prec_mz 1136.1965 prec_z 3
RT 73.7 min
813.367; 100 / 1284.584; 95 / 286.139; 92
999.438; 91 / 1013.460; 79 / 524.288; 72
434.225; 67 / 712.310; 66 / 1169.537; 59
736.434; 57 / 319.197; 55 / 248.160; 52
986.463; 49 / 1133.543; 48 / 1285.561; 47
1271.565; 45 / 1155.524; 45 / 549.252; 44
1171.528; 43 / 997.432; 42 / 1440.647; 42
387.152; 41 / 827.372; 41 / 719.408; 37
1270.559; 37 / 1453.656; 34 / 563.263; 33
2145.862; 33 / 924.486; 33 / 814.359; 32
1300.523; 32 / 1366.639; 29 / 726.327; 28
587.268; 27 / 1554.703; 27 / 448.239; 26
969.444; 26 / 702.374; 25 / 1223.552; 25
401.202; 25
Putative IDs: no peptide assigned
Neutral mass: 3405.568 Da

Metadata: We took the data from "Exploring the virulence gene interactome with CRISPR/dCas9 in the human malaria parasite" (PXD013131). This sample is of Plasmodium falciparum 3D7 origin. Conditions of this sample: strain: 3D7. The digestion used trypsin. Spectra were recorded on Q Exactive HF-X using HCD fragmentation.